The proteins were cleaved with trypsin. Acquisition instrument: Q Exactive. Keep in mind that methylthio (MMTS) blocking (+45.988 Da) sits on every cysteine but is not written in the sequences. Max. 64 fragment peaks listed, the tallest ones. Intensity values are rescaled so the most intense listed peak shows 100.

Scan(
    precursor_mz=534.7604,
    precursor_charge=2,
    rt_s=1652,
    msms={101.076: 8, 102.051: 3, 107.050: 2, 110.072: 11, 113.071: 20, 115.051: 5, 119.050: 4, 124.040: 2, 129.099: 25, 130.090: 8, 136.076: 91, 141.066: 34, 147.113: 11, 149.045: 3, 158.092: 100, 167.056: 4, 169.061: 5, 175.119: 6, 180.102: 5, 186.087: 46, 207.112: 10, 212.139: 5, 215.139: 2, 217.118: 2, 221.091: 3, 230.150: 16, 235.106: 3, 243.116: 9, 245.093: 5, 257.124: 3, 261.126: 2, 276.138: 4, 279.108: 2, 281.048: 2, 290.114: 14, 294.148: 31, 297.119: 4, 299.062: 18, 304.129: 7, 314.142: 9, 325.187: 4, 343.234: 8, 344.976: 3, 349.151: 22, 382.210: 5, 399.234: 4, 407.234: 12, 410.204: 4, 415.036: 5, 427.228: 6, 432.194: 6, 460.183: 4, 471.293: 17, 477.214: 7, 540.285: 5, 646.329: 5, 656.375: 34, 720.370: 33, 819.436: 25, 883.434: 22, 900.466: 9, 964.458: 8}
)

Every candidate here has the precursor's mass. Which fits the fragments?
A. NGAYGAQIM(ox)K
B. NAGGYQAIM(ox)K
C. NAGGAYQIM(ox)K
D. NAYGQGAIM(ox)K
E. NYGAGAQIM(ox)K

Answer: D (NAYGQGAIM(ox)K). b and y ions matched in the spectrum: 3 for A, 5 for B, 5 for C, 7 for D and 3 for E.

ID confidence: secure, 99%
Annotated peaks: 158.092 = a(2)+, 136.076 = imm(Y), 186.087 = b(2)+, 656.375 = y(7)-CH4SO+, 720.370 = y(7)+, 294.148 = y(2)+, 819.436 = y(8)-CH4SO+, 883.434 = y(8)+, 349.151 = b(3)+, 471.293 = y(5)-CH4SO+, 230.150 = y(2)-CH4SO+, 407.234 = y(3)+, 147.113 = y(1)+, 207.112 = internal AY-CO, 343.234 = y(3)-CH4SO+, 646.329 = y(6)-NH3+, 169.061 = b(2)-NH3+, 276.138 = y(2)-H2O+, 221.091 = internal YG, 235.106 = internal AY, 257.124 = internal QGA, 261.126 = internal IM(ox)